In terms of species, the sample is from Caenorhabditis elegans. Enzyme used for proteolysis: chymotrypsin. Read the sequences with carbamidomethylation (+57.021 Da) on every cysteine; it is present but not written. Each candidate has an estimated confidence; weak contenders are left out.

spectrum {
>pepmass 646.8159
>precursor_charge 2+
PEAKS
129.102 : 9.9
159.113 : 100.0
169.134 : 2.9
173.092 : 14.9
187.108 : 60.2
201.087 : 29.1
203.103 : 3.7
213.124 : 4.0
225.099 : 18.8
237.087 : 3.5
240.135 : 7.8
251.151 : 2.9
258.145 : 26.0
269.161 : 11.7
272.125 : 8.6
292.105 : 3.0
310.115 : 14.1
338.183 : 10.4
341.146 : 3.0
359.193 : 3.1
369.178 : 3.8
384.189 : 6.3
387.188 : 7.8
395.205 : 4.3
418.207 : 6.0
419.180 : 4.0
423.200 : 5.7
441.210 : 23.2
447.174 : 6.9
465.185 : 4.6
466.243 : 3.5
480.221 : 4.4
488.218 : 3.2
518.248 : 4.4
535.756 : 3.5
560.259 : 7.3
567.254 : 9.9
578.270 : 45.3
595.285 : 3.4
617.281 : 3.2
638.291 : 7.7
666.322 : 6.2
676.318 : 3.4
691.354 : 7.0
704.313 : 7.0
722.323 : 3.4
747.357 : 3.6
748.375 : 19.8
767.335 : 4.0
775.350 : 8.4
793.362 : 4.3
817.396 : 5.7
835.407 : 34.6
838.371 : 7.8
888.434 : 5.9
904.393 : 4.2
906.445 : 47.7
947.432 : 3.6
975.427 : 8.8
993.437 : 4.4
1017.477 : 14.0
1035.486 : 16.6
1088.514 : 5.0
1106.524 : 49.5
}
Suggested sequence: SVAEASGIHGDHL (prob. 99%)
Mods: none | Error: +1.2 ppm | Backbone bonds with an ion: 10 of 12 | Protein match: Mitochondrial Ribosomal Protein, Large (mrpl-39, Q4W5T0) | Cleavage: one end was not made by the enzyme
Matched peaks: 269.161 y2, 384.189 y3, 441.210 y4, 578.270 y5, 691.354 y6, 748.375 y7, 835.407 y8, 418.207 y8^2, 906.445 y9, 1035.486 y10, 518.248 y10^2, 1106.524 y11, 187.108 b2, 258.145 b3, 387.188 b4, 251.151 y2-H2O, 423.200 y4-H2O, 560.259 y5-H2O, 817.396 y8-H2O, 888.434 y9-H2O, 1017.477 y10-H2O, 1088.514 y11-H2O, 240.135 b3-H2O, 369.178 b4-H2O, 159.113 a2, 359.193 a4, 173.092 internal AE-CO, 201.087 internal AE, 272.125 internal AEA, 310.115 internal HGD, 395.205 internal SGIH, 447.174 internal HGDH